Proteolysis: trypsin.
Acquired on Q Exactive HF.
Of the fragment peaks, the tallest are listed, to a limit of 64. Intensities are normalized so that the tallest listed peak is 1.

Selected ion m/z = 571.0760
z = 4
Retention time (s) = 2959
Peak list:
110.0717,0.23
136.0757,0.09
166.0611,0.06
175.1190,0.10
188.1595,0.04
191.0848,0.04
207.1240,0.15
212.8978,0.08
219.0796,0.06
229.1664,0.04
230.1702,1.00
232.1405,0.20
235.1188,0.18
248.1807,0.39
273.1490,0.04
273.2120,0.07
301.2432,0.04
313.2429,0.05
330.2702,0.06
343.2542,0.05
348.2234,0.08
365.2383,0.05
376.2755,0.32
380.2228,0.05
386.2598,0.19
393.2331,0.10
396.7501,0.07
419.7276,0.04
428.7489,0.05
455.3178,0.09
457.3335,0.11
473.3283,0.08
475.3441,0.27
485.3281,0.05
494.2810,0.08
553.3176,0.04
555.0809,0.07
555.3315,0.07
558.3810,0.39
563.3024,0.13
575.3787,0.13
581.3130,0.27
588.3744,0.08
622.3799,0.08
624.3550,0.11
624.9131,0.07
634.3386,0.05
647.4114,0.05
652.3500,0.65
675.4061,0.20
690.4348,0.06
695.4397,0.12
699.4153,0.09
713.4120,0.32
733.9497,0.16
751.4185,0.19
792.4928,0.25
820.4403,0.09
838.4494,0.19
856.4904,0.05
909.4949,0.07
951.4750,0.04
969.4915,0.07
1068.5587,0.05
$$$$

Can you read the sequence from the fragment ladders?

The 4+ precursor at m/z 571.0760 corresponds to a neutral mass of 2280.275 Da.

y series, reading in from the C-terminus, initial value water plus a proton (19.018):
y1 376.2755: +357.2577 = K(+229.16)
y2 475.3441: +99.0686 = V
y3 622.3799: +147.0358 = M(+15.99)
y5 856.4904: +234.1105 = a gap that may be A + Y, or F + S, or H + P (this step gives no order)
MH+ exceeds the last y ion by 1424.79, corresponding to residues not identified by this step

Reading the b ions from the N-terminus, with a proton (1.007) as the start:
b1 393.2331: +392.2258 = Y with the terminal +229.16
b2 494.2810: +101.0479 = T
b3 581.3130: +87.0320 = S
b4 652.3500: +71.0370 = A
b5 751.4185: +99.0685 = V
b6 838.4494: +87.0309 = S
b7 969.4915: +131.0421 = M
b8 1068.5587: +99.0672 = V

The complement of y 856.4904 lies 357.24 from b 1068.5587: K(+229.16)

Sequence with mass gaps: [TMT6plex]-YTSAVSMVK[TMT6plex][gap 234.1105]M[Oxidation]VK[TMT6plex].

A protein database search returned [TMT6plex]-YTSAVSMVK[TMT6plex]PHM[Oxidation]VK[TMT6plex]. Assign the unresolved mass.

The gap of 234.1105 is PH, calculated 234.112.
Whole peptide: calculated 2280.294 Da, measured 2280.275.

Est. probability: 0.99
Explained peaks: {"110.0717": "Imm-H", "136.0757": "Imm-Y", "230.1702": "cleaved tag", "348.2234": "y4-CH4SO++", "365.2383": "a1", "376.2755": "y1", "380.2228": "y4++", "393.2331": "b1", "396.7501": "y5-CH4SO++", "428.7489": "y5++", "457.3335": "y2-H2O", "475.3441": "y2", "494.2810": "b2", "553.3176": "a3", "555.0809": "parent-CH4SO++++", "555.3315": "parent-CH4SO++++ 13C", "558.3810": "y3-CH4SO", "563.3024": "b3-H2O", "581.3130": "b3", "588.3744": "int MVK[TMT6plex]", "622.3799": "y3", "624.3550": "a4", "634.3386": "b4-H2O", "652.3500": "b4", "675.4061": "int SMVK[TMT6plex]", "695.4397": "y4-CH4SO", "713.4120": "b9++", "751.4185": "b5", "792.4928": "y5-CH4SO", "820.4403": "b6-H2O", "838.4494": "b6", "856.4904": "y5", "951.4750": "b7-H2O", "969.4915": "b7", "1068.5587": "b8"}